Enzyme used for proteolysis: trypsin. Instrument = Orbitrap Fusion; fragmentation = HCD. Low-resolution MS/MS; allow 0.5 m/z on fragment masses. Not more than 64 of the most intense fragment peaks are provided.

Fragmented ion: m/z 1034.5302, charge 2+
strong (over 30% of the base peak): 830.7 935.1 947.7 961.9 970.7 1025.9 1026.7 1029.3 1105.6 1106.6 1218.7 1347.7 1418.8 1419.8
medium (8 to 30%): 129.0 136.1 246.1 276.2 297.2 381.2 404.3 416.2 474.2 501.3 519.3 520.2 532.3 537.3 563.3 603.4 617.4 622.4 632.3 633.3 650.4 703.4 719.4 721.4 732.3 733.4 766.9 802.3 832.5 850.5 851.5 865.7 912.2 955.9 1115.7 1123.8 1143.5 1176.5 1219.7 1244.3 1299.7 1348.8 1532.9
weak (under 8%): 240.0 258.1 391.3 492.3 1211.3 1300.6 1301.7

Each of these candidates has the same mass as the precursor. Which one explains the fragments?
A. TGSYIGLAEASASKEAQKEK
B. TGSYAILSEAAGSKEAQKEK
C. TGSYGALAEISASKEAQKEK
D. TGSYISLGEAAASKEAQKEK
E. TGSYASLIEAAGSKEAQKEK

C: TGSYGALAEISASKEAQKEK.

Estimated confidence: 99%
Fragment assignments:
- 136.1: imm Y
- 246.1: b3
- 258.1: y2-H2O
- 276.2: y2
- 381.2: a4
- 391.3: b4-H2O
- 404.3: y3
- 519.3: b6-H2O
- 532.3: y4
- 537.3: b6
- 603.4: y5
- 622.4: a7
- 632.3: b7-H2O
- 650.4: b7
- 703.4: b8-H2O
- 721.4: b8
- 732.3: y6
- 802.3: y15²⁺
- 830.7: y16²⁺
- 832.5: b9-H2O
- 850.5: b9
- 912.2: y17²⁺
- 947.7: y8
- 961.9: b19²⁺
- 1025.9: precursor-H2O²⁺
- 1105.6: y10
- 1106.6: y10+i
- 1218.7: y11
- 1219.7: y11+i
- 1347.7: y12
- 1348.8: y12+i
- 1418.8: y13
- 1419.8: y13+i